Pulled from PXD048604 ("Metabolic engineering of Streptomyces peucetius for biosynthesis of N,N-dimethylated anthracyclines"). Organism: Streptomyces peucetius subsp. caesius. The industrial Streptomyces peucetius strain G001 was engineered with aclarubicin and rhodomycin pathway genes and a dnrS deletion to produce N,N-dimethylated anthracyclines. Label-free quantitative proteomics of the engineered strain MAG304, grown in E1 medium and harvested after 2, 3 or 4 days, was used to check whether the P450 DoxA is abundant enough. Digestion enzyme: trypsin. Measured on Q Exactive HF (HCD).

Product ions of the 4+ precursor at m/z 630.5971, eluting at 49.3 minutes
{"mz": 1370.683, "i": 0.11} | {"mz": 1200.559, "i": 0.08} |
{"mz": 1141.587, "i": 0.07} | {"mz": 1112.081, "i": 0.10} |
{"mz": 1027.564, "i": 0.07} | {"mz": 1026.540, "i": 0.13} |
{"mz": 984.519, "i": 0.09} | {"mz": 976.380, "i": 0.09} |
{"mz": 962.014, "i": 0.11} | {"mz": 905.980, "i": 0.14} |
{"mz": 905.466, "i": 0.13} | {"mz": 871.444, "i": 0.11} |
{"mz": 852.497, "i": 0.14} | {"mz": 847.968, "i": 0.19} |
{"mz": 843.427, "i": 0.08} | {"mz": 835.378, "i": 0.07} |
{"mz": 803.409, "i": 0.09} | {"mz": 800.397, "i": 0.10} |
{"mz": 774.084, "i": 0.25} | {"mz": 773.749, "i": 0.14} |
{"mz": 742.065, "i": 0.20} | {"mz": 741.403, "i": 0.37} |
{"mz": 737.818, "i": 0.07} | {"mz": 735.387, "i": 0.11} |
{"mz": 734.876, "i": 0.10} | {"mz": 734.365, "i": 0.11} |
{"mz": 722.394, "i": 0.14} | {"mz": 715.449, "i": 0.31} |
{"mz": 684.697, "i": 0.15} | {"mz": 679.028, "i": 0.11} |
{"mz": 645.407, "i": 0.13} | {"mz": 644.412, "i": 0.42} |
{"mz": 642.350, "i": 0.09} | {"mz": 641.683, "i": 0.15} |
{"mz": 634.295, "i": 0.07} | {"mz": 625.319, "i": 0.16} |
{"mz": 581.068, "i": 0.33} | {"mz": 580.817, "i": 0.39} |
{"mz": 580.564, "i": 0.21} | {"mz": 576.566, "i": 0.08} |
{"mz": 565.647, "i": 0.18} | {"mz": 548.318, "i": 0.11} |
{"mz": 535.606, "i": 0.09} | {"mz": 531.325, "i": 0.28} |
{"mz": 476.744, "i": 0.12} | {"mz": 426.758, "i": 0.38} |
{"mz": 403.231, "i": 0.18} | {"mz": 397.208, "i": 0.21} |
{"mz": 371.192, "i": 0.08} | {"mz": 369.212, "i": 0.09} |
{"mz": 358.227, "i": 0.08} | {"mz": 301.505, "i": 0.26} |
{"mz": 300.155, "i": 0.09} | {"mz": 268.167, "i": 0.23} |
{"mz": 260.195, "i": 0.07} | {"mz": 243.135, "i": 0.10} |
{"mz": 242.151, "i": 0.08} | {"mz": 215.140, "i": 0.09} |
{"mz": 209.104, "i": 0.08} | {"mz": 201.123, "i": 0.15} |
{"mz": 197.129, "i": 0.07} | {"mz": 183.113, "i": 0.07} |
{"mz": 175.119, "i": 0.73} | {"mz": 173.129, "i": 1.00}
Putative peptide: SLPGLEIDGNR(+14.02)VISSDHALKLDR - 55% / SLPGLEIDGNRVISSD(+14.02)HALKLDR - 20% / SLPGLEID(+14.02)GNRVISSDHALKLDR - 5%
The site of the modification is ambiguous.
Peak labels for the first candidate: {"173.129": "a2", "175.119": "y1", "183.113": "b2-H2O", "201.123": "b2", "209.104": "internal HA", "215.140": "internal LE-CO", "243.135": "internal LE", "268.167": "internal LPG", "300.155": "internal GLE", "358.227": "y6 2+", "397.208": "internal PGLE", "403.231": "y3", "426.758": "y7 2+", "531.325": "y4", "565.647": "y15 3+", "580.564": "y21 4+", "580.817": "y21 4+ iso1", "581.068": "y21 4+ iso2", "625.319": "internal PGLEID", "641.683": "y17 3+", "644.412": "y5", "684.697": "y18 3+", "715.449": "y6", "722.394": "y19 3+", "741.403": "y20 3+", "773.749": "y21 3+", "774.084": "y21 3+ iso1", "847.968": "y15 2+", "852.497": "y7", "905.466": "y16 2+", "962.014": "y17 2+", "1026.540": "y18 2+", "1141.587": "y10"}